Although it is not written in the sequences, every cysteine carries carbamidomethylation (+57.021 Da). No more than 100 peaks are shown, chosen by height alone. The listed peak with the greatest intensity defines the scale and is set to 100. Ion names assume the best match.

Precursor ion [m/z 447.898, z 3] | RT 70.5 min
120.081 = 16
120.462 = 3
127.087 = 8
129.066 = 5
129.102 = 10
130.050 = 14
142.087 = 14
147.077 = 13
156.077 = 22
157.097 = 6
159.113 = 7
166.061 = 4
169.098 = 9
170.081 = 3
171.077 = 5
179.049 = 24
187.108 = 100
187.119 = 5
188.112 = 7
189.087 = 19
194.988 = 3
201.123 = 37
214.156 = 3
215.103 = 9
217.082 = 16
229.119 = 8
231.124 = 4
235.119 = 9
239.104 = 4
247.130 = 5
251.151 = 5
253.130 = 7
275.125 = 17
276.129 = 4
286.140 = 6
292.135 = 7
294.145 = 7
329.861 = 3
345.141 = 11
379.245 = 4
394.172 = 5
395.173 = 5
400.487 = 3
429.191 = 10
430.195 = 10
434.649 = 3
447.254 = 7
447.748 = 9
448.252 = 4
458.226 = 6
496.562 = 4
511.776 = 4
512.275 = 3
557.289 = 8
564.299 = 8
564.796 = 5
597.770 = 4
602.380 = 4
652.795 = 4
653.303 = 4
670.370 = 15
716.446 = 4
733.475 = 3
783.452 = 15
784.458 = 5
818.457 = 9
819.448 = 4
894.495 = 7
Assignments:
ion	m/z
y1 +C	179.049
y2 +L	292.135
y3 +H	429.191
y4 +K	557.289
y5 +I	670.370
y6 +L	783.452
y9^2+ +SEQ	564.299
b2 +DV	215.103
y7-NH3	894.495
y8-H2O^2+	511.776
a2	187.108
int SEQ	345.141
int IKH	379.245
int SEQL	458.226
a2 iso1	188.112
y8-H2O^2+ iso1	512.275
y9^2+ iso1	564.796
y6 iso1	784.458
Candidates:
1) DVSEQLIKHLC 0.99
Modifications: only the fixed ones | Formula: C57H96N16O19S | Calculated mass: 1340.6758 Da | Explained intensity: 39% | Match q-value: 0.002 | From protein: Uncharacterized protein LOC113498982 isoform X1 (LOC113498982, A0A7E5W497) | Protein positions: 1016-1026 | Precursor neutral mass: 1340.672 Da | Order not shown by the fragments: D1-V2, S3-Q5

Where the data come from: Origin (species): Trichoplusia ni. Sample details: strain: High Five cells; material: purified recombinant human UBR4/KCMF1/CALM1 complex with copurified insect proteins; extract: HisTrap affinity and size-exclusion purification. Digestion of the proteins employed Asp-N. Note that the data were acquired on Orbitrap Exploris 480 with HCD fragmentation.